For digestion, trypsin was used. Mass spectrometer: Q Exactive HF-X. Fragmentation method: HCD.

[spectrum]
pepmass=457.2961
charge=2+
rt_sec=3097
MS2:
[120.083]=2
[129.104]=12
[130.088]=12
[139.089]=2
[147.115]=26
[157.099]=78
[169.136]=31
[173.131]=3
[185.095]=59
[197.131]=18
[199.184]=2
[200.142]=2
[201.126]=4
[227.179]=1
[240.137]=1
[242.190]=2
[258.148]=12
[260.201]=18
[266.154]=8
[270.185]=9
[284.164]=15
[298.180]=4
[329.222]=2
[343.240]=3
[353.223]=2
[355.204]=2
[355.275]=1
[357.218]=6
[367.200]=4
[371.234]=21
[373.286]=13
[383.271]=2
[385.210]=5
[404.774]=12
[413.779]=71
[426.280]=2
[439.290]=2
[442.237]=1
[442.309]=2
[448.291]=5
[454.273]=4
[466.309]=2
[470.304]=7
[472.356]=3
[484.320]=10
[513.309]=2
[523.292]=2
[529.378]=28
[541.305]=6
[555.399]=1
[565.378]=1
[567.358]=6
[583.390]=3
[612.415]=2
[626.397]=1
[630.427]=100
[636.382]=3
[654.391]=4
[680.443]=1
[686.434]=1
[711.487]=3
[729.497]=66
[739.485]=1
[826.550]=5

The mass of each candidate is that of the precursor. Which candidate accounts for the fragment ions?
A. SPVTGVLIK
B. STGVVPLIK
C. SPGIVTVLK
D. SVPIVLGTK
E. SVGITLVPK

Final answer: A, SPVTGVLIK. The counts of b and y ions that match are 15 for A, 7 for B, 9 for C, 5 for D and 5 for E.

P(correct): 0.99
Peak assignments:
147.115: y1
260.201: y2
373.286: y3
472.356: y4
529.378: y5
630.427: y6
729.497: y7
826.550: y8
413.779: y8(2+)
185.095: b2
284.164: b3
385.210: b4
442.237: b5
541.305: b6
654.391: b7
129.104: y1-H2O
130.088: y1-NH3
242.190: y2-H2O
355.275: y3-H2O
612.415: y6-H2O
711.487: y7-H2O
404.774: y8-H2O(2+)
266.154: b3-H2O
367.200: b4-H2O
523.292: b6-H2O
636.382: b7-H2O
157.099: a2
357.218: a4
513.309: a6
626.397: a7
448.291: precursor-H2O(2+)
169.136: PV-CO internal
173.131: VT-CO internal
197.131: PV internal
199.184: LI-CO internal
201.126: VT internal
227.179: LI internal
240.137: VTG-H2O internal
258.148: VTG internal
270.185: GVL internal
298.180: PVT internal
355.204: PVTG internal
371.234: TGVL internal
383.271: GVLI internal
454.273: PVTGV internal
567.358: PVTGVL internal